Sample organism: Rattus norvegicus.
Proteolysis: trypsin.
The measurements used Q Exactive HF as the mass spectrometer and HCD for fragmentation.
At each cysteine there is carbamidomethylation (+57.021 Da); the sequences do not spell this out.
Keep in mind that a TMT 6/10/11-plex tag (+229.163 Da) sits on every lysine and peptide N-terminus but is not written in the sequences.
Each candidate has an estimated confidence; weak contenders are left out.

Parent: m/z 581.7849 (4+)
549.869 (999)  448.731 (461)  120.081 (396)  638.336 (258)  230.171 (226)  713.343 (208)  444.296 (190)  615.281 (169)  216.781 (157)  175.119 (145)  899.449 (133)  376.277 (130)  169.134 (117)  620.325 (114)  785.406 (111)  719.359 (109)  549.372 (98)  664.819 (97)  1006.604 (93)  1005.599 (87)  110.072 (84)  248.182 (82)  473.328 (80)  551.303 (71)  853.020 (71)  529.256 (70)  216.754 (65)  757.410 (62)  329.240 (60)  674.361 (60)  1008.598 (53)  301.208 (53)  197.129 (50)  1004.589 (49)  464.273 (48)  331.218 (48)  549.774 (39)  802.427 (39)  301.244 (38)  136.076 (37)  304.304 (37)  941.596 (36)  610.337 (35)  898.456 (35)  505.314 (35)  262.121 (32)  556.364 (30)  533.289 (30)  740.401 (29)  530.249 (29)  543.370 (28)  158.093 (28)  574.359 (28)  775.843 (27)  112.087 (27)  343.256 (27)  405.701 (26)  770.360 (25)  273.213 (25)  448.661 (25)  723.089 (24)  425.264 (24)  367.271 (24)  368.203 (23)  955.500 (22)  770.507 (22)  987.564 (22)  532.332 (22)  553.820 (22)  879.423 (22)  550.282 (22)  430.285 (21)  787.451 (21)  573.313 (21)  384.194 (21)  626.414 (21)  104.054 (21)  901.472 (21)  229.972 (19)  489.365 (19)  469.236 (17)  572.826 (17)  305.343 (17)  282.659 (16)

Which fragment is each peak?
* 104.054 = Imm-M
* 112.087 = Imm-R-NH3
* 120.081 = Imm-F
* 136.076 = Imm-Y
* 158.093 = y1-NH3
* 175.119 = y1
* 230.171 = tag ion
* 273.213 = a1
* 301.208 = b1
* 368.203 = PNR internal
* 448.731 = y7 2+
* 464.273 = b2
* 529.256 = y4
* 533.289 = b3-H2O
* 551.303 = b3
* 610.337 = a4
* 615.281 = y10 2+
* 620.325 = b4-H2O
* 638.336 = b4
* 664.819 = y11 2+
* 713.343 = y12 2+
* 757.410 = a5
* 770.360 = y13 2+
* 785.406 = b5
* 879.423 = y7-NH3
* 899.449 = b6

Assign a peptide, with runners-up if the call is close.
{"AYSSFNPVMSDPNRPPCR": "firm"}

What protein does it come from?
Carboxypeptidase E (Cpe, P15087), residues 284 to 301.

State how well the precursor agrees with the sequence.
By calculation the m/z is 581.7833, which means an error of +2.8 ppm.

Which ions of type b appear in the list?
b1, b2, b3, b4, b5 and b6.

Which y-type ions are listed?
y1, y4, y7, y10, y11, y12 and y13.